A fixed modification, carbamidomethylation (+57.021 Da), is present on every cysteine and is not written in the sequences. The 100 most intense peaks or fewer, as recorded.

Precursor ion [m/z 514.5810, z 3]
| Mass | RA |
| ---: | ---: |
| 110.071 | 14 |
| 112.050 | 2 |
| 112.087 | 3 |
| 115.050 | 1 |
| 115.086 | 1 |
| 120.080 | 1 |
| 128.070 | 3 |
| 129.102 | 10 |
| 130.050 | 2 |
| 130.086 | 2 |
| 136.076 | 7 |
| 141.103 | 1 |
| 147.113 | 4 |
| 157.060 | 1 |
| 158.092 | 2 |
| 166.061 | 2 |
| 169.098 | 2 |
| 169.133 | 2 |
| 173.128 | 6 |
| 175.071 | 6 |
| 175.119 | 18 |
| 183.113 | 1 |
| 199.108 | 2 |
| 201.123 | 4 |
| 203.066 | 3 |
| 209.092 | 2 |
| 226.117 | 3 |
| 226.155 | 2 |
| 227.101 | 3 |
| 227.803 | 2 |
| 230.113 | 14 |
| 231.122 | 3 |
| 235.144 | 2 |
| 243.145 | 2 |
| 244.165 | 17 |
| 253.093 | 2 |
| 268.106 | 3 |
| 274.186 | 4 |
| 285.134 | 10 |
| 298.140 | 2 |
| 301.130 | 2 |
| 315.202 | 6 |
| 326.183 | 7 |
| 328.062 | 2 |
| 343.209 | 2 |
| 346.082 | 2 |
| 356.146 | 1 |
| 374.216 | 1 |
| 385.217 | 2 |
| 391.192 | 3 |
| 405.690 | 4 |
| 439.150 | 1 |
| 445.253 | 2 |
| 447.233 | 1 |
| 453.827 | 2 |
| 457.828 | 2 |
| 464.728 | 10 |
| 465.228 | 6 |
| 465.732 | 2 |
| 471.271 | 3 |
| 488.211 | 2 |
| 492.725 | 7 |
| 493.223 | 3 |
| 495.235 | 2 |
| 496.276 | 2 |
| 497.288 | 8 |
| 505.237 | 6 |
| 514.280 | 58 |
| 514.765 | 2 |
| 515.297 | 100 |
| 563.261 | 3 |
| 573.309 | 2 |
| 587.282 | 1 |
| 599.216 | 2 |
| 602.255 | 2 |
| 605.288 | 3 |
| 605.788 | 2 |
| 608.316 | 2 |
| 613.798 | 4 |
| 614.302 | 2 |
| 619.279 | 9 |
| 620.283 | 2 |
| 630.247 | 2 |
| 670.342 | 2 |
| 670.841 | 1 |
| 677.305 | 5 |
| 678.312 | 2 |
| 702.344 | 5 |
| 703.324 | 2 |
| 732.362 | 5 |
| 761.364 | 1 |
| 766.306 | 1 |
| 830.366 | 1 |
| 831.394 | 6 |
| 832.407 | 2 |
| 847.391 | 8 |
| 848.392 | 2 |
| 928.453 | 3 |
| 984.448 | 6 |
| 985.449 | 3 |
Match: DSINKHDLNNSER
Confidence: 0.99
Close rivals: -
PTMs: none
Chemical formula: C61H100N22O25
Share of listed intensity explained: 25%
Protein: ESF1 homolog (Esf1, Q3V1V3)
Position in protein: 126-138
Taxon: Mus musculus
Annotated peaks: 175.119 (y1), 391.192 (y3), 505.237 (y4), 619.279 (y5), 732.362 (y6), 847.391 (y7), 984.448 (y8), 492.725 (y8^2+), 613.798 (y10^2+), 670.342 (y11^2+), 203.066 (b2), 405.690 (b7^2+), 158.092 (y1-NH3), 488.211 (y4-NH3), 602.255 (y5-NH3), 830.366 (y7-NH3), 605.288 (y10-NH3^2+), 298.140 (b3-H2O), 175.071 (a2), 110.071 (imm(H)), 112.087 (imm(R-NH3)), 493.223 (y8^2+ iso1), 605.788 (y10-NH3^2+ iso1), 614.302 (y10^2+ iso1), 620.283 (y5 iso1), 670.841 (y11^2+ iso1), 848.392 (y7 iso1), 985.449 (y8 iso1)

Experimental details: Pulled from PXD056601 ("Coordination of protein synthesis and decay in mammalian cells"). organism=Mus musculus. The enzyme used for digestion was trypsin. These are HCD spectra acquired on Orbitrap Exploris 480.